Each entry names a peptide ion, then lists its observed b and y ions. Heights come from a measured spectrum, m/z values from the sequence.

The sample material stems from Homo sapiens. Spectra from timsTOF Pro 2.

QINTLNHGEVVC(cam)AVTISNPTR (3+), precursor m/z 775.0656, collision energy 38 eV
788.43 / 999 (y7);
553.78 / 537 (b10 2+);
718.85 / 505 (b13 2+);
958.53 / 450 (y9);
658.85 / 380 (y12 2+);
394.72 / 274 (y7 2+);
887.49 / 270 (y8);
574.29 / 262 (y5);
683.33 / 251 (b12 2+);
1007.49 / 223 (b9);
373.22 / 196 (y3);
687.38 / 172 (y6);
487.26 / 165 (y4);
603.32 / 161 (b11 2+);
820.41 / 157 (y15 2+);
1118.56 / 157 (y10);
1041.52 / 145 (y19 2+);
1205.63 / 145 (b11);
1502.76 / 121 (y14);
821.43 / 110 (b7);
878.45 / 110 (b8);
984.50 / 106 (y18 2+);
1436.70 / 102 (b13);
1106.56 / 82 (b10)

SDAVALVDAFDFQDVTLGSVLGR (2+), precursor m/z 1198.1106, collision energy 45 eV
588.35 / 999 (y6);
656.36 / 855 (b7);
1104.52 / 855 (b11);
531.32 / 824 (y5);
802.48 / 824 (y8);
345.22 / 721 (y3);
444.21 / 679 (b5);
1144.63 / 628 (y11);
1016.57 / 618 (y10);
373.17 / 608 (b4);
444.29 / 577 (y4);
557.29 / 515 (b6);
989.49 / 494 (b10);
1291.70 / 402 (y12);
701.43 / 381 (y7);
1379.65 / 340 (b13);
1593.74 / 268 (b15);
1406.73 / 227 (y13);
771.39 / 206 (b8);
901.55 / 196 (y9);
842.43 / 113 (b9);
1251.59 / 103 (b12)

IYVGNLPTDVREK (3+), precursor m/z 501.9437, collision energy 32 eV
844.45 / 999 (y7);
531.32 / 809 (y4);
422.73 / 744 (y7 2+);
614.84 / 700 (b11 2+);
614.34 / 685 (y11 2+);
646.35 / 656 (y5);
432.26 / 554 (y3);
747.40 / 467 (y6);
547.29 / 401 (b5);
1128.60 / 335 (y10);
277.15 / 226 (b2);
660.37 / 197 (b6);
957.54 / 73 (y8)

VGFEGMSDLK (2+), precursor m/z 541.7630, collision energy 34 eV
650.32 / 999 (y6);
375.22 / 350 (y3);
779.36 / 256 (y7);
462.26 / 241 (y4);
593.30 / 143 (y5);
983.45 / 103 (y9);
926.43 / 44 (y8)

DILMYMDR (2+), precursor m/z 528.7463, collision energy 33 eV
828.37 / 999 (y6);
290.15 / 556 (y2);
584.25 / 471 (y4);
715.29 / 245 (y5);
421.19 / 240 (y3)